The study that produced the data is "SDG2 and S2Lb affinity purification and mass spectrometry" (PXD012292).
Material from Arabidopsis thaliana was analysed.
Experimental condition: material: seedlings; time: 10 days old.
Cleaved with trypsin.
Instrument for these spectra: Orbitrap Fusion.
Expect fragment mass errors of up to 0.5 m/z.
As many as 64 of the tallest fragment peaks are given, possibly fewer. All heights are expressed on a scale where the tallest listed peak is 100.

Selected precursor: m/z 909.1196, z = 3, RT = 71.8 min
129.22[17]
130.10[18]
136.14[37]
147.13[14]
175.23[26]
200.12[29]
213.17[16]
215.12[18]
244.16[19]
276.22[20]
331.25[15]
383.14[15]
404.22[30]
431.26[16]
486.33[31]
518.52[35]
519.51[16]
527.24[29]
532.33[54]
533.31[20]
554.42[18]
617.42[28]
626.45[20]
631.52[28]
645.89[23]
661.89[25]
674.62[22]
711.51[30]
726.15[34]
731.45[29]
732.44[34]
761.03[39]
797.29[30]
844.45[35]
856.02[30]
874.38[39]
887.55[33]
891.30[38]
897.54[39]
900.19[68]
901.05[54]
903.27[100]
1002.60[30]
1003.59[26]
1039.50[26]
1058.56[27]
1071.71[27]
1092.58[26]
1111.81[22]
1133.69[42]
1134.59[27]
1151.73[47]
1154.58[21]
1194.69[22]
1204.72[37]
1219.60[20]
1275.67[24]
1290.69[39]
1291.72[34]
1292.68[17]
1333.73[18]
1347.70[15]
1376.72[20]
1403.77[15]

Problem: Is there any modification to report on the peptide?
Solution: No modifications to list.

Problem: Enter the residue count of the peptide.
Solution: It contains 26 residues.

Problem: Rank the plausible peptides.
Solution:
1) RMVVSTYQAASGAGAAAMEELVQQTR: 99%

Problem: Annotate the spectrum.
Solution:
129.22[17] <a1>
130.10[18] <unknown>
136.14[37] <Imm-Y>
147.13[14] <unknown>
175.23[26] <y1>
200.12[29] <unknown>
213.17[16] <unknown>
215.12[18] <unknown>
244.16[19] <unknown>
276.22[20] <y2>
331.25[15] <unknown>
383.14[15] <unknown>
404.22[30] <y3>
431.26[16] <unknown>
486.33[31] <b4>
518.52[35] <unknown>
519.51[16] <unknown>
527.24[29] <unknown>
532.33[54] <y4>
533.31[20] <y4 M+1>
554.42[18] <b10++>
617.42[28] <unknown>
626.45[20] <b12++>
631.52[28] <y5>
645.89[23] <unknown>
661.89[25] <b13++>
674.62[22] <unknown>
711.51[30] <unknown>
726.15[34] <b15++>
731.45[29] <unknown>
732.44[34] <unknown>
761.03[39] <unknown>
797.29[30] <b17++>
844.45[35] <unknown>
856.02[30] <unknown>
874.38[39] <unknown>
887.55[33] <unknown>
891.30[38] <unknown>
897.54[39] <unknown>
900.19[68] <unknown>
901.05[54] <unknown>
903.27[100] <p-H2O+++>
1002.60[30] <y8>
1003.59[26] <unknown>
1039.50[26] <unknown>
1058.56[27] <unknown>
1071.71[27] <unknown>
1092.58[26] <unknown>
1111.81[22] <y22-H2O++>
1133.69[42] <y9>
1134.59[27] <y9 M+1>
1151.73[47] <unknown>
1154.58[21] <unknown>
1194.69[22] <b11>
1204.72[37] <y10>
1219.60[20] <y24++>
1275.67[24] <y11>
1290.69[39] <unknown>
1291.72[34] <unknown>
1292.68[17] <unknown>
1333.73[18] <unknown>
1347.70[15] <unknown>
1376.72[20] <unknown>
1403.77[15] <y13>

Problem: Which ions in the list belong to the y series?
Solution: y1, y2, y3, y4, y5, y8, y9, y10, y11, y13 and y24.